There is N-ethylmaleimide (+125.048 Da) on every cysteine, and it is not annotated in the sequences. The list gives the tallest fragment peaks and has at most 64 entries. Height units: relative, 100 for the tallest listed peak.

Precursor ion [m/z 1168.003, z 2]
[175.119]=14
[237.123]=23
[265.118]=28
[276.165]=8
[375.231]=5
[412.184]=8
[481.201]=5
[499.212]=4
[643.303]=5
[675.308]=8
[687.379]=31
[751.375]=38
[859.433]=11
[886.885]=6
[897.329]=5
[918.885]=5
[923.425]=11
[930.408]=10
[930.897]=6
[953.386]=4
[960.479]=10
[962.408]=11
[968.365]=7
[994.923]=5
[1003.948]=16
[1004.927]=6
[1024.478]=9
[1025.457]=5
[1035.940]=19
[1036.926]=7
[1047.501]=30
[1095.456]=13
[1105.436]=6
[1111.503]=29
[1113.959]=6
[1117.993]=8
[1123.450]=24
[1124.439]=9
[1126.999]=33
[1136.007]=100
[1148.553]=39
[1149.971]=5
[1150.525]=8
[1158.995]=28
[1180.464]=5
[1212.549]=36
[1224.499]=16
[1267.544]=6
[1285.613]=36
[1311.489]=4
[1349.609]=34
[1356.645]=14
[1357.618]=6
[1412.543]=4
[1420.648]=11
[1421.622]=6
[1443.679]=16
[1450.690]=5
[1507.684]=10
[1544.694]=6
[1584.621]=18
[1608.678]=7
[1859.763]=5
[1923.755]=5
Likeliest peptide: TYFSCTSAHTSTGDGTAM[+15.9949]VTR
Assignment confidence: 0.99
Next best: none found
Elemental formula: C96H147N27O37S2
Monoisotopic mass: 2333.9893 Da
Backbone bonds with an ion: 14 of 20
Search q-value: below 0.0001
Protein's organism: Rattus norvegicus
Observed mass: 2333.991 Da
Interpreted peaks: y1 at 175.119 | a2 at 237.123 | b2 at 265.118 | y2 at 276.165 | y3 at 375.231 | b3 at 412.184 | b4-H2O at 481.201 | b4 at 499.212 | y13(2+) at 675.308 | y7-CH4SO at 687.379 | y7 at 751.375 | y17(2+) at 918.885 | y9 at 923.425 | y18-CH4SO(2+) at 930.408 | y18(2+) at 962.408 | y19-CH4SO(2+) at 1003.948 | y10 at 1024.478 | y19(2+) at 1035.940 | y11-CH4SO at 1047.501 | a9 at 1095.456 | b9-H2O at 1105.436 | y11 at 1111.503 | b9 at 1123.450 | parent-CH4SO(2+) at 1136.007 | y12-CH4SO at 1148.553 | parent-H2O(2+) at 1158.995 | y12 at 1212.549 | b10 at 1224.499 | y13-CH4SO at 1285.613 | y13 at 1349.609 | y14-CH4SO at 1356.645 | y14 at 1420.648 | y15-CH4SO at 1443.679 | y15 at 1507.684 | b14 at 1584.621

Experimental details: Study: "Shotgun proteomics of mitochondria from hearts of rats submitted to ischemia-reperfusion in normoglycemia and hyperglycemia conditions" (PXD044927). The sample was obtained from Rattus norvegicus. Experimental condition: material: cardiac mitochondria; treatment: ex vivo ischemia-reperfusion; medium: hyperglycemic Krebs-Henseleit buffer. Protease: trypsin. The mass spectrometer used for acquisition was Q Exactive HF.